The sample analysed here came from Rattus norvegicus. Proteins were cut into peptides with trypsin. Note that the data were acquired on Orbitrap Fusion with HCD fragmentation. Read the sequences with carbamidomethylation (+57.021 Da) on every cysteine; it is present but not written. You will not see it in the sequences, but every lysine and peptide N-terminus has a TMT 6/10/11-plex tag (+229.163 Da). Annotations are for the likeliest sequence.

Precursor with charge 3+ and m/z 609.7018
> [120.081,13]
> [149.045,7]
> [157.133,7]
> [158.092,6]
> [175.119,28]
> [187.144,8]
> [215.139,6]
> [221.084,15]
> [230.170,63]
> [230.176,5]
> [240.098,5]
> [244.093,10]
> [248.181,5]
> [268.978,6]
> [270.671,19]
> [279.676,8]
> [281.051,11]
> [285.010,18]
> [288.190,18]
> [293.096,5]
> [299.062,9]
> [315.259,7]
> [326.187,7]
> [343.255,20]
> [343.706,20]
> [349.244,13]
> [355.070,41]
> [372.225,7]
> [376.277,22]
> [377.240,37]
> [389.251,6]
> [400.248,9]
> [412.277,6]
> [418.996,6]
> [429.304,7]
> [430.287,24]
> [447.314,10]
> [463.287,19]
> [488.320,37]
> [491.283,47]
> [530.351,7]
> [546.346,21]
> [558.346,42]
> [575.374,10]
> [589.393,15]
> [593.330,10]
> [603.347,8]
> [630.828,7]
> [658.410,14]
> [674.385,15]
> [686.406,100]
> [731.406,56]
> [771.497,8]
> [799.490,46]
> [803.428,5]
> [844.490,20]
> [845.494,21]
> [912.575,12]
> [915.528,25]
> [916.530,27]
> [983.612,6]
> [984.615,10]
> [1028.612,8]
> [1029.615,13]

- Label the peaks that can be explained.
  175.119 y1+
389.251 y3+
488.320 y4+
603.347 y5+
674.385 y6+
731.406 y7+
844.490 y8+
915.528 y9+
1028.612 y10+
343.255 b1+
430.287 b2+
558.346 b3+
686.406 b4+
799.490 b5+
912.575 b6+
983.612 b7+
158.092 y1-NH3+
372.225 y3-NH3+
412.277 b2-H2O+
315.259 a1+
530.351 a3+
658.410 a4+
771.497 a5+
187.144 TL-CO internal
215.139 TL internal
244.093 GAD internal
230.170 cleaved tag
845.494 y8+ isotope
916.530 y9+ isotope

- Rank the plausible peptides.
  LSQQLLALGADVTLR
How sure: very high, 99%